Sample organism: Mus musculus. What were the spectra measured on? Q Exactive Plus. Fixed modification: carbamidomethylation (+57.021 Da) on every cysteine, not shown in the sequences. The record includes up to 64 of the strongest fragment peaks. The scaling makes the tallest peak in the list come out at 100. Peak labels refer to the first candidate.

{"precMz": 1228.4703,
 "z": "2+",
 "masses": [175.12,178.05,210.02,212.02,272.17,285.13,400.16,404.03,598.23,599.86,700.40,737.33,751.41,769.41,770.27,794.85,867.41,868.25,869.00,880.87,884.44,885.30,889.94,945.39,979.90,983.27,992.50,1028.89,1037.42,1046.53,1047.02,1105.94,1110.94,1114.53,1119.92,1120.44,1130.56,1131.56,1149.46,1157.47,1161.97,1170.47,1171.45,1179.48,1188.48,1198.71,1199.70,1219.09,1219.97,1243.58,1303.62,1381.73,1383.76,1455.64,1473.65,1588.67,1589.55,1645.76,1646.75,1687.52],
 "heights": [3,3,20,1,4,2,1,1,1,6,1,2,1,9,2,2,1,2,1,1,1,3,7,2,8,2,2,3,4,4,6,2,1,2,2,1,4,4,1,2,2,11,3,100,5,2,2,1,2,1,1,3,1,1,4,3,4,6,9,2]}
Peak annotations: y1 = 175.12, b2 = 285.13, b3 = 400.16, b5-H3PO4 = 598.23, y11²⁺ = 737.33, y5 = 769.41, b7-H3PO4 = 770.27, y12²⁺ = 794.85, y6-NH3 = 867.41, b7 = 868.25, y14²⁺ = 880.87, y6 = 884.44, b8-H3PO4 = 885.30, y15²⁺ = 945.39, y16-H3PO4²⁺ = 979.90, b8 = 983.27, y16²⁺ = 1028.89, y17-H3PO4²⁺ = 1037.42, y18-H3PO4²⁺ = 1105.94, y8 = 1114.53, p-H3PO4²⁺ = 1179.48, y9 = 1243.58, y11-H2O = 1455.64, y11 = 1473.65, y12 = 1588.67, b14-H3PO4 = 1589.55, b14 = 1687.52
Leading candidate: FHDS(ph)EGDDTEETEDYRQFR [almost certain]
Calculated monoisotopic mass: 2454.9238 Da | Error: +0.9 ppm | Share of listed intensity explained: 58% | From protein: Bcl-2-associated transcription factor 1 (Bclaf1, Q8K019) | Residues: 392-410 | Precursor neutral mass: 2454.926 Da | Residues whose order the peaks leave open: F1-H2, G6-D7, T9-E10, T12-E13, Y15-F18